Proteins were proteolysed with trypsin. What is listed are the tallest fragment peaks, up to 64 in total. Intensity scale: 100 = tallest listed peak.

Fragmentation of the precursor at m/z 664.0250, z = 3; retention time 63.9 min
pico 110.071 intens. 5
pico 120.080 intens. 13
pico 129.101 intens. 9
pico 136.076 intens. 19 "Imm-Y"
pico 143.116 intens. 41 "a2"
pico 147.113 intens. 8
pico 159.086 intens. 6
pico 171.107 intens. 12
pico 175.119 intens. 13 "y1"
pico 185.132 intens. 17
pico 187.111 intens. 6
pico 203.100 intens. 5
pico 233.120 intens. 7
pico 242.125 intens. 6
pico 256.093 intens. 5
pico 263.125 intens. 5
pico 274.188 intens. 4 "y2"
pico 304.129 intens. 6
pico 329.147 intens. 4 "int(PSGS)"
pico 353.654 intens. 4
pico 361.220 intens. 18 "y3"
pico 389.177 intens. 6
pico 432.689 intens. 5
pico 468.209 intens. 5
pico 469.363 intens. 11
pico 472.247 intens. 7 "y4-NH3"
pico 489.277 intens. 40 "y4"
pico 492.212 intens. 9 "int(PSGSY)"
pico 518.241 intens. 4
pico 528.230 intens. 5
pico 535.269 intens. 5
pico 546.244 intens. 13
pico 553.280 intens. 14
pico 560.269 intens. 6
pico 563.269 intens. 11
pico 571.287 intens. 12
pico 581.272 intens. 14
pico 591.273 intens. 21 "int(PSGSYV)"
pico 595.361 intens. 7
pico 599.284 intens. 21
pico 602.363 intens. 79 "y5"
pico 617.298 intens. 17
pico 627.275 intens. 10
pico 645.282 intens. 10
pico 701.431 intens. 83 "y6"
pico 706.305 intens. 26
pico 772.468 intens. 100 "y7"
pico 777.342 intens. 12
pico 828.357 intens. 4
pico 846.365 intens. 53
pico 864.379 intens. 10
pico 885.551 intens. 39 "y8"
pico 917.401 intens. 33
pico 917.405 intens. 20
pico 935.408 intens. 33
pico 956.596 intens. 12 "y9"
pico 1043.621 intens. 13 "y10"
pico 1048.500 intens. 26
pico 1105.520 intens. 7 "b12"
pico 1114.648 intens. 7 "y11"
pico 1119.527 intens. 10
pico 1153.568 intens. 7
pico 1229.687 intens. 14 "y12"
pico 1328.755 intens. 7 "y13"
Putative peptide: GIPSGSYVDASALAVIQSVR (0.99)
Modified residues: none
Theoretical neutral mass: 1989.0531 Da
Precursor error: +0.0 ppm
Share of listed intensity explained: 51%
Cleavages seen: 13 of 19
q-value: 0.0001
Order not shown by the fragments: G1-Y7